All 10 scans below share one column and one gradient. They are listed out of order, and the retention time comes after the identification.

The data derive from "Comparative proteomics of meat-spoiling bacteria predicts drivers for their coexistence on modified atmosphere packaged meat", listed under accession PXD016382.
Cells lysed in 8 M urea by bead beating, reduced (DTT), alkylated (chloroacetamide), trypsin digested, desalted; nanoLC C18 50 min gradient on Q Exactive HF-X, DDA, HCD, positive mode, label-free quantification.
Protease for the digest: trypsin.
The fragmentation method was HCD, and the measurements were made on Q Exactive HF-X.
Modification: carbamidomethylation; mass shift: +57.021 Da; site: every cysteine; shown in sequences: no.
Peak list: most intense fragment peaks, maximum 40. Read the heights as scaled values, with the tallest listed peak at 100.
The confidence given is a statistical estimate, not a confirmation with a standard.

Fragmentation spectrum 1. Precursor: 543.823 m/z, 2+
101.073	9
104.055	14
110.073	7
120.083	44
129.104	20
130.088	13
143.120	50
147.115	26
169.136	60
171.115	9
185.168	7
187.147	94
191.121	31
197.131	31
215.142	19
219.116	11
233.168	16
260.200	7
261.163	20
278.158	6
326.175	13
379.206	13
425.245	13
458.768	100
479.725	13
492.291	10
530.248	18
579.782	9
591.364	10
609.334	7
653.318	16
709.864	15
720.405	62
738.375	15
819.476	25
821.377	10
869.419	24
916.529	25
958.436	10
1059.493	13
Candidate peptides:
#1 GIPVEVITMK - 99%
Peak assignments:
101.073	9	n/a
104.055	14	M immonium
110.073	7	n/a
120.083	44	n/a
129.104	20	y1-H2O
130.088	13	y1-NH3
143.120	50	a2
147.115	26	y1
169.136	60	n/a
171.115	9	b2
185.168	7	n/a
187.147	94	n/a
191.121	31	n/a
197.131	31	n/a
215.142	19	n/a
219.116	11	n/a
233.168	16	n/a
260.200	7	n/a
261.163	20	n/a
278.158	6	y2
326.175	13	PVE internal
379.206	13	y3
425.245	13	PVEV internal
458.768	100	y8(2+)
479.725	13	n/a
492.291	10	y4
530.248	18	n/a
579.782	9	n/a
591.364	10	y5
609.334	7	n/a
653.318	16	n/a
709.864	15	n/a
720.405	62	y6
738.375	15	n/a
819.476	25	y7
821.377	10	n/a
869.419	24	n/a
916.529	25	y8
958.436	10	n/a
1059.493	13	n/a
Retention time: 51.5 min

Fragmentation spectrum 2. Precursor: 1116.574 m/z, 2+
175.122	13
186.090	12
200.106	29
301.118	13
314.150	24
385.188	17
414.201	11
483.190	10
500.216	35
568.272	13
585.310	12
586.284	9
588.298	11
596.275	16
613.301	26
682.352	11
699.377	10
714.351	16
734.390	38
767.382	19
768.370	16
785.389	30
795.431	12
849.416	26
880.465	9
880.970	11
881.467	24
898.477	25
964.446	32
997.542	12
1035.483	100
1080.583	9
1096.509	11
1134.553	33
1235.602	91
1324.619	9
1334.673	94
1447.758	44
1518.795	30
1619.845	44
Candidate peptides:
#1 AQNADITAIVTVADDGGSSGTLR - 99%
Peak assignments:
175.122	13	y1
186.090	12	NA internal
200.106	29	b2
301.118	13	NAD internal
314.150	24	b3
385.188	17	b4
414.201	11	NADI internal
483.190	10	b5-NH3
500.216	35	b5
568.272	13	n/a
585.310	12	a6
586.284	9	n/a
588.298	11	n/a
596.275	16	b6-NH3
613.301	26	b6
682.352	11	n/a
699.377	10	n/a
714.351	16	b7
734.390	38	y8
767.382	19	b8-H2O
768.370	16	n/a
785.389	30	b8
795.431	12	n/a
849.416	26	y9
880.465	9	b9-H2O
880.970	11	n/a
881.467	24	n/a
898.477	25	b9
964.446	32	y10
997.542	12	b10
1035.483	100	y11
1080.583	9	b11-H2O
1096.509	11	n/a
1134.553	33	y12
1235.602	91	y13
1324.619	9	n/a
1334.673	94	y14
1447.758	44	y15
1518.795	30	y16
1619.845	44	y17
Retention time: 54.4 min

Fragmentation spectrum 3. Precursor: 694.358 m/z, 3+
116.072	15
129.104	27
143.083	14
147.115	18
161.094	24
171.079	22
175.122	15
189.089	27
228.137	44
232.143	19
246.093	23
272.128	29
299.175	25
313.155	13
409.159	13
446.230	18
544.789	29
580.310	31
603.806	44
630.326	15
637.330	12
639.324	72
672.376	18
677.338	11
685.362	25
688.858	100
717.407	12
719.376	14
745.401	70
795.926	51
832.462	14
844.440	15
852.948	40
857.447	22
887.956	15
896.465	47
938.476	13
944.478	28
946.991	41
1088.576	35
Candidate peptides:
#1 STTSNTLVAPYNDSEAVRR - 99%
Peak assignments:
116.072	15	n/a
129.104	27	n/a
143.083	14	n/a
147.115	18	n/a
161.094	24	a2
171.079	22	b2-H2O
175.122	15	y1
189.089	27	b2
228.137	44	n/a
232.143	19	n/a
246.093	23	n/a
272.128	29	b3-H2O
299.175	25	n/a
313.155	13	n/a
409.159	13	n/a
446.230	18	n/a
544.789	29	n/a
580.310	31	n/a
603.806	44	y10(2+)
630.326	15	n/a
637.330	12	n/a
639.324	72	y11(2+)
672.376	18	n/a
677.338	11	n/a
685.362	25	n/a
688.858	100	y12(2+)
717.407	12	y6
719.376	14	n/a
745.401	70	y13(2+)
795.926	51	y14(2+)
832.462	14	n/a
844.440	15	y15-NH3(2+)
852.948	40	y15(2+)
857.447	22	b9-H2O
887.956	15	y16-NH3(2+)
896.465	47	y16(2+)
938.476	13	y17-NH3(2+)
944.478	28	n/a
946.991	41	y17(2+)
1088.576	35	n/a
Retention time: 38.3 min

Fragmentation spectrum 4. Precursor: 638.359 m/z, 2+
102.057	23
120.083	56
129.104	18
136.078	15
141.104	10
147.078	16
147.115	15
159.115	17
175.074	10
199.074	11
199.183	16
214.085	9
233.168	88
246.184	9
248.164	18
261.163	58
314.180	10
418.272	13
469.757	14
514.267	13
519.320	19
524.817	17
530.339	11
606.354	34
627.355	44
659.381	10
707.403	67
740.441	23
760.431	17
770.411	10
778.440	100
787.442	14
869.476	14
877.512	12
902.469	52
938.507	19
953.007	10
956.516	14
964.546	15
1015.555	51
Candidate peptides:
#1 FLIDQEGNIVK - 99%
Peak assignments:
102.057	23	E immonium
120.083	56	F immonium
129.104	18	y1-H2O
136.078	15	n/a
141.104	10	n/a
147.078	16	n/a
147.115	15	y1
159.115	17	n/a
175.074	10	n/a
199.074	11	n/a
199.183	16	n/a
214.085	9	n/a
233.168	88	a2
246.184	9	y2
248.164	18	n/a
261.163	58	b2
314.180	10	n/a
418.272	13	n/a
469.757	14	n/a
514.267	13	n/a
519.320	19	n/a
524.817	17	n/a
530.339	11	y5
606.354	34	n/a
627.355	44	n/a
659.381	10	y6
707.403	67	n/a
740.441	23	n/a
760.431	17	n/a
770.411	10	y7-NH3
778.440	100	n/a
787.442	14	y7
869.476	14	n/a
877.512	12	n/a
902.469	52	y8
938.507	19	n/a
953.007	10	n/a
956.516	14	n/a
964.546	15	n/a
1015.555	51	y9
Retention time: 49.0 min

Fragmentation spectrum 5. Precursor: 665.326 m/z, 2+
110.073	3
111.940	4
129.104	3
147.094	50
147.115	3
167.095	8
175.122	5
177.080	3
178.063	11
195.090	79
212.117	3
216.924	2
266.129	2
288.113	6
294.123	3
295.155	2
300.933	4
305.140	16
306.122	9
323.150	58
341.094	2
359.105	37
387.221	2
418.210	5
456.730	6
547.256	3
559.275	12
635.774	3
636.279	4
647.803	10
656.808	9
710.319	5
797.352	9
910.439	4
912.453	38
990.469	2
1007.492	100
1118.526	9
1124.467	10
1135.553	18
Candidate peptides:
#1 GHQPLSYENER - 90%
Peak assignments:
110.073	3	H immonium
111.940	4	n/a
129.104	3	n/a
147.094	50	n/a
147.115	3	n/a
167.095	8	a2
175.122	5	y1
177.080	3	b2-H2O
178.063	11	n/a
195.090	79	b2
212.117	3	n/a
216.924	2	n/a
266.129	2	HQ internal
288.113	6	n/a
294.123	3	n/a
295.155	2	a3
300.933	4	n/a
305.140	16	b3-H2O
306.122	9	b3-NH3
323.150	58	b3
341.094	2	n/a
359.105	37	n/a
387.221	2	n/a
418.210	5	y3
456.730	6	n/a
547.256	3	y4
559.275	12	y9-H2O(2+)
635.774	3	n/a
636.279	4	n/a
647.803	10	n/a
656.808	9	p-NH3(2+)
710.319	5	y5
797.352	9	y6
910.439	4	y7
912.453	38	n/a
990.469	2	y8-NH3
1007.492	100	y8
1118.526	9	y9-NH3
1124.467	10	n/a
1135.553	18	y9
Retention time: 28.2 min

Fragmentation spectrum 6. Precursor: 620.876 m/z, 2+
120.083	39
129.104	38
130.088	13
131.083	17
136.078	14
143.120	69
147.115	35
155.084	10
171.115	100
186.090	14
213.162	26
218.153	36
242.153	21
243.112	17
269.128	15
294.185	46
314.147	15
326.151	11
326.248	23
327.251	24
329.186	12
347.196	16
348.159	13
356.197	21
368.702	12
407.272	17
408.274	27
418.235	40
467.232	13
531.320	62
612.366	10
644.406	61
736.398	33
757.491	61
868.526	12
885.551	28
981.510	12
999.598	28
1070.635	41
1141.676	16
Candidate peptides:
#1 VAANQLILAEAK - 99%
Peak assignments:
120.083	39	n/a
129.104	38	y1-H2O
130.088	13	y1-NH3
131.083	17	n/a
136.078	14	n/a
143.120	69	a2
147.115	35	y1
155.084	10	n/a
171.115	100	b2
186.090	14	AN internal
213.162	26	n/a
218.153	36	y2
242.153	21	b3
243.112	17	NQ internal
269.128	15	n/a
294.185	46	n/a
314.147	15	n/a
326.151	11	n/a
326.248	23	n/a
327.251	24	n/a
329.186	12	y3-H2O
347.196	16	y3
348.159	13	n/a
356.197	21	b4
368.702	12	n/a
407.272	17	n/a
408.274	27	n/a
418.235	40	y4
467.232	13	b5-NH3
531.320	62	y5
612.366	10	p-NH3(2+)
644.406	61	y6
736.398	33	n/a
757.491	61	y7
868.526	12	y8-NH3
885.551	28	y8
981.510	12	n/a
999.598	28	y9
1070.635	41	y10
1141.676	16	y11
Retention time: 45.9 min

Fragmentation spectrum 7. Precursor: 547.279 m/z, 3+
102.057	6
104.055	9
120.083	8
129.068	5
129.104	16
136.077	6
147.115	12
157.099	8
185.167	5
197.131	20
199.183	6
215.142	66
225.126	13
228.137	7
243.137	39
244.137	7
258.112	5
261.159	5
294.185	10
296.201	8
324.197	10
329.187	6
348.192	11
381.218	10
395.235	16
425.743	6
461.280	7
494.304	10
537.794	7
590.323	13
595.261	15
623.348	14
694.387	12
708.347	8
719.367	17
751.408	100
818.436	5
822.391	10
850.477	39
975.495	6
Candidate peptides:
#1 KDYGMLNVEELSNK - 99%
Peak assignments:
102.057	6	E immonium
104.055	9	M immonium
120.083	8	n/a
129.068	5	n/a
129.104	16	y1-H2O
136.077	6	Y immonium
147.115	12	y1
157.099	8	n/a
185.167	5	n/a
197.131	20	n/a
199.183	6	n/a
215.142	66	n/a
225.126	13	n/a
228.137	7	n/a
243.137	39	n/a
244.137	7	n/a
258.112	5	n/a
261.159	5	y2
294.185	10	n/a
296.201	8	n/a
324.197	10	n/a
329.187	6	n/a
348.192	11	y3
381.218	10	n/a
395.235	16	n/a
425.743	6	n/a
461.280	7	y4
494.304	10	n/a
537.794	7	n/a
590.323	13	y5
595.261	15	b5
623.348	14	n/a
694.387	12	n/a
708.347	8	b6
719.367	17	y6
751.408	100	n/a
818.436	5	y7
822.391	10	b7
850.477	39	n/a
975.495	6	n/a
Retention time: 45.8 min

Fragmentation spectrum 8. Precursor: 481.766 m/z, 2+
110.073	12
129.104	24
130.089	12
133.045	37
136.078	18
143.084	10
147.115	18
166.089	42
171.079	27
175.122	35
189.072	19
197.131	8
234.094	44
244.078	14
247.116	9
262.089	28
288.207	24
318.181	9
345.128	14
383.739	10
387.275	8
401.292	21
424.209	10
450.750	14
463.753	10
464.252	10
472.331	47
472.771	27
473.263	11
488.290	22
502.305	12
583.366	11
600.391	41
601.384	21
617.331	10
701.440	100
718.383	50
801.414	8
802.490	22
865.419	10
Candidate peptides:
#1 CTTQALLR - 99%
Peak assignments:
110.073	12	n/a
129.104	24	n/a
130.089	12	n/a
133.045	37	a1
136.078	18	n/a
143.084	10	n/a
147.115	18	n/a
166.089	42	n/a
171.079	27	n/a
175.122	35	y1
189.072	19	n/a
197.131	8	n/a
234.094	44	a2
244.078	14	b2-H2O
247.116	9	n/a
262.089	28	b2
288.207	24	y2
318.181	9	n/a
345.128	14	b3-H2O
383.739	10	n/a
387.275	8	n/a
401.292	21	y3
424.209	10	n/a
450.750	14	n/a
463.753	10	n/a
464.252	10	n/a
472.331	47	y4
472.771	27	n/a
473.263	11	n/a
488.290	22	n/a
502.305	12	n/a
583.366	11	y5-NH3
600.391	41	y5
601.384	21	n/a
617.331	10	n/a
701.440	100	y6
718.383	50	n/a
801.414	8	n/a
802.490	22	y7
865.419	10	n/a
Probable second peptide in the scan: VM[Oxidation]TDDVIR, charge 2, m/z 482.75; its peaks: 247.116 -> b2, 387.275 -> y3, 502.305 -> y4, 617.331 -> y5, 718.383 -> y6, 865.419 -> y7
Retention time: 35.6 min

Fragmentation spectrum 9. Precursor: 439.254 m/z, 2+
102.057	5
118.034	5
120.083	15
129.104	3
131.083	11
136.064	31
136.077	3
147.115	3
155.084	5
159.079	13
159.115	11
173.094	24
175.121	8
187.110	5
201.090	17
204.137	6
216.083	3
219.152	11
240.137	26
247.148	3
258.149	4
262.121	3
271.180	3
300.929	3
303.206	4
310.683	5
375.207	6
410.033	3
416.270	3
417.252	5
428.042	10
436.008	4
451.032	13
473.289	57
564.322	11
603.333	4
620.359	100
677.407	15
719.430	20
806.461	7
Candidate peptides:
#1 ASVFGQLR - 99%
Peak assignments:
102.057	5	n/a
118.034	5	n/a
120.083	15	F immonium
129.104	3	n/a
131.083	11	a2
136.064	31	n/a
136.077	3	n/a
147.115	3	n/a
155.084	5	n/a
159.079	13	b2
159.115	11	SV-CO internal
173.094	24	n/a
175.121	8	y1
187.110	5	SV internal
201.090	17	n/a
204.137	6	n/a
216.083	3	n/a
219.152	11	VF-CO internal
240.137	26	b3-H2O
247.148	3	VF internal
258.149	4	b3
262.121	3	n/a
271.180	3	y2-NH3
300.929	3	n/a
303.206	4	n/a
310.683	5	y5(2+)
375.207	6	n/a
410.033	3	n/a
416.270	3	y3
417.252	5	n/a
428.042	10	n/a
436.008	4	n/a
451.032	13	n/a
473.289	57	y4
564.322	11	n/a
603.333	4	y5-NH3
620.359	100	y5
677.407	15	n/a
719.430	20	y6
806.461	7	y7
Probable second peptide in the scan: AELFNVGK, charge 2, m/z 439.25; its peaks: 147.115 -> y1, 201.090 -> b2, 204.137 -> y2, 303.206 -> y3, 417.252 -> y4, 564.322 -> y5, 677.407 -> y6
Retention time: 43.3 min

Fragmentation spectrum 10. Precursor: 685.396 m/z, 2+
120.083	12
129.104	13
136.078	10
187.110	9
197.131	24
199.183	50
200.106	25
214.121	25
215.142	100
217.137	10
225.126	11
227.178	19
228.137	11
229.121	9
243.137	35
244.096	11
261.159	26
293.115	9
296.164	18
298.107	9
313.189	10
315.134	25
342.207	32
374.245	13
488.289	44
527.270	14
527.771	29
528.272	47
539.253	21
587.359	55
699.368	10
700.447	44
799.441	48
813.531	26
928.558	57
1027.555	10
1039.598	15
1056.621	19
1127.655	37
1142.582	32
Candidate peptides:
#1 EIAQDLLVNLGGK - 99%
Peak assignments:
120.083	12	n/a
129.104	13	y1-H2O
136.078	10	n/a
187.110	9	y2-NH3
197.131	24	n/a
199.183	50	LL-CO internal
200.106	25	AQ internal
214.121	25	VN internal
215.142	100	a2
217.137	10	n/a
225.126	11	b2-H2O
227.178	19	LL internal
228.137	11	NL internal
229.121	9	DL internal
243.137	35	b2
244.096	11	QD internal
261.159	26	y3
293.115	9	n/a
296.164	18	b3-H2O
298.107	9	n/a
313.189	10	IAQ internal
315.134	25	AQD internal
342.207	32	DLL internal
374.245	13	y4
488.289	44	y5
527.270	14	n/a
527.771	29	n/a
528.272	47	n/a
539.253	21	b5-H2O
587.359	55	y6
699.368	10	n/a
700.447	44	y7
799.441	48	n/a
813.531	26	y8
928.558	57	y9
1027.555	10	n/a
1039.598	15	y10-NH3
1056.621	19	y10
1127.655	37	y11
1142.582	32	n/a
Retention time: 55.7 min